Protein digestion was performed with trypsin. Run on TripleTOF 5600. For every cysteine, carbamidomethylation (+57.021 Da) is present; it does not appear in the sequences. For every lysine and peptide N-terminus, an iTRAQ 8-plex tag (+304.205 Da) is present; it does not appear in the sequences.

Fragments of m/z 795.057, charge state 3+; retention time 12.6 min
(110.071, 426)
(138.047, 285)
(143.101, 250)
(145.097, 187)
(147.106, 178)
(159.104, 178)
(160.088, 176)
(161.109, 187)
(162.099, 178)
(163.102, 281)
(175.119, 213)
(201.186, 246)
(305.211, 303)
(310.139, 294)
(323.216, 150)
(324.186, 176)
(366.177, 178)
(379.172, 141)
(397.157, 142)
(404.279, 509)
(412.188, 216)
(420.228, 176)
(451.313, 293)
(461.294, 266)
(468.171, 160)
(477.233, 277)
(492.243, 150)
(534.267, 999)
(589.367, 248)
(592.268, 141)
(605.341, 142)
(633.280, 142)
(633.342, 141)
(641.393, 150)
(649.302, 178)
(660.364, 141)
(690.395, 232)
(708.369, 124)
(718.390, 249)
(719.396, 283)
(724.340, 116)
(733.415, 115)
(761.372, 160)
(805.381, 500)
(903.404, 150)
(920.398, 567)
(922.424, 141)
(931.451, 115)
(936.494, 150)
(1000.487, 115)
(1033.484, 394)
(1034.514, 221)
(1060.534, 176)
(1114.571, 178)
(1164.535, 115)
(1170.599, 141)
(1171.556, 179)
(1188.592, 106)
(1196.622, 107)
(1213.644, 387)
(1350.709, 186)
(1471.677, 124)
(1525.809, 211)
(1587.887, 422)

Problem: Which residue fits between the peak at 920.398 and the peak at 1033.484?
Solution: For a gap of 113.086, the match is leucine or isoleucine (L/I), with residue mass 113.084.

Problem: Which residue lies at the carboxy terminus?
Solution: Arginine [R].

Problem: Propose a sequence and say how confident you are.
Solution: VGQEPPDSVHLDGVDSGGTGR
Match confidence: 99%

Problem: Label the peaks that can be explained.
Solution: y1 (175.12) | y6 (534.27) | y7 (649.30) | y9 (805.38) | y10 (920.40) | y11 (1033.48) | y15 (1471.68) | b1 (404.28) | b2 (461.29) | b3 (589.37) | b4 (718.39) | b8 (1114.57) | b9 (1213.64) | b10 (1350.71) | y8-17(2+) (366.18) | b9-17 (1196.62) | int(PPD) (310.14) | imm. H (110.07) | whole tag (305.21)

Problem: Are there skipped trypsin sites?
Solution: No, none.

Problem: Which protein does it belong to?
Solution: AIG1-type G domain-containing protein (Ahy_A02g007260, A0A445EC73), residues 89 to 109; it is shared, with other genes numbering 1.

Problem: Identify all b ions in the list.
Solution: b1, b2, b3, b4, b8, b9 and b10.